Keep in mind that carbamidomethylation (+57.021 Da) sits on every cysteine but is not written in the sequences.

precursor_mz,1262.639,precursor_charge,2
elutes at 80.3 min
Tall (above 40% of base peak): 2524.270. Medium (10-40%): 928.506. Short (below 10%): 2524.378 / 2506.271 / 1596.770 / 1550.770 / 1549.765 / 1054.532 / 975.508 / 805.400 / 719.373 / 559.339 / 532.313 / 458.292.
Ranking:
1. FTGILGESGISYEEIPGSQTPTLK, probability 90%
Modified residues: none | Chemical formula: C113H178N26O39 | Calculated mass: 2523.2745 Da | Matched intensity: 92% | Cleavages seen: 6 of 23 | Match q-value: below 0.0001 | Order not shown by the fragments: F1-L5, G6-S8, G9-I10, S11-I15, P16-Q19, P21-K24
Identified fragments: 458.292 -> y4, 532.313 -> b5, 559.339 -> y5, 805.400 -> b8, 928.506 -> y9, 975.508 -> b10, 1549.765 -> y14, 1550.770 -> y14 iso1, 1596.770 -> b15, 2524.270 -> parent

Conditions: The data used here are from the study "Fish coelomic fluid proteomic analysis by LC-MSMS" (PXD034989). The digest was prepared with trypsin. Acquisition instrument: timsTOF Pro.